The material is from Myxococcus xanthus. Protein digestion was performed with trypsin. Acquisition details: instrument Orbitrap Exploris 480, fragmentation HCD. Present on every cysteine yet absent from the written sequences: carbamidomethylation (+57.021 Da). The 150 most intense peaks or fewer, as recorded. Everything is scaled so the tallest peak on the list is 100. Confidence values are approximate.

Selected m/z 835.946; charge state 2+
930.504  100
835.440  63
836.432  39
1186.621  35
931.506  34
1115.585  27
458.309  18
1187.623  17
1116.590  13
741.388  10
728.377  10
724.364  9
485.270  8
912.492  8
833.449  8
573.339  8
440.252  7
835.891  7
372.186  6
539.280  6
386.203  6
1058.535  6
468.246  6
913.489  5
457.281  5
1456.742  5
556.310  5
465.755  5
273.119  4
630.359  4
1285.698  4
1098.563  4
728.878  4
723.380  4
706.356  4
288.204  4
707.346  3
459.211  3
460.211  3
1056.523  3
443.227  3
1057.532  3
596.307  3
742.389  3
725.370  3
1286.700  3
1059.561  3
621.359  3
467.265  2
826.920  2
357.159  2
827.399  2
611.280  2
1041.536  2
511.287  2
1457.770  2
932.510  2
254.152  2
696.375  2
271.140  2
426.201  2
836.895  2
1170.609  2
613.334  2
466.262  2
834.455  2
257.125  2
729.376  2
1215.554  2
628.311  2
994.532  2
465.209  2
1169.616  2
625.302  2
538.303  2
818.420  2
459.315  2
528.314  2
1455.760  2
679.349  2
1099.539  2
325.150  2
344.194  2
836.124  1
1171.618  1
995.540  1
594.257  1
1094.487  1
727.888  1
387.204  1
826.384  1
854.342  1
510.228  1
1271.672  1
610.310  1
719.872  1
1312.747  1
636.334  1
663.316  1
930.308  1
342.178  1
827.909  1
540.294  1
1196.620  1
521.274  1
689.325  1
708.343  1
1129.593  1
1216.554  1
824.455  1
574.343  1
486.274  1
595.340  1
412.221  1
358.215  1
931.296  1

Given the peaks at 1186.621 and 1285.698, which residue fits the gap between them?
The two peaks differ by 99.077; this matches valine (V), residue mass 99.068.

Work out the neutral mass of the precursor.
Taking the proton mass 1.00728 off the m/z and then multiplying by 2 gives 1669.877 Da.

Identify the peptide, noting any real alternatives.
LTGNVAGQPPYN[+0.9840]GILR
Confidence: 90%

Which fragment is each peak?
254.15: b3-H2O | 257.13: internal-AGQ | 271.14: internal-GNV | 273.12: internal-TGN | 288.20: y2 | 342.18: internal-GNVA | 372.19: internal-TGNV | 386.20: b4 | 387.20: b4 iso1 | 457.28: a5 | 458.31: y4 | 459.32: y4 iso1 | 465.76: y8²⁺ | 467.27: b5-H2O | 468.25: b5-NH3 | 485.27: b5 | 486.27: b5 iso1 | 521.27: y9-NH3²⁺ | 528.31: a6 | 538.30: b6-H2O | 539.28: b6-NH3 | 556.31: b6 | 573.34: y5 | 574.34: y5 iso1 | 596.31: b7-NH3 | 613.33: b7 | 723.38: b8-H2O | 724.36: b8-NH3 | 725.37: b8-NH3 iso1 | 741.39: b8 | 742.39: b8 iso1 | 833.45: y7 | 834.46: y7 iso1 | 930.50: y8 | 931.51: y8 iso1 | 932.51: y8 iso2 | 1041.54: y9-NH3 | 1098.56: b11 | 1115.59: y10 | 1116.59: y10 iso1 | 1169.62: y11-NH3 | 1186.62: y11 | 1187.62: y11 iso1 | 1285.70: y12 | 1286.70: y12 iso1 | 1456.74: y14

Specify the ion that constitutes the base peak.
Assignment for m/z 930.504: y8, i.e. the last 8 residues (PPYNGILR), charge 1+.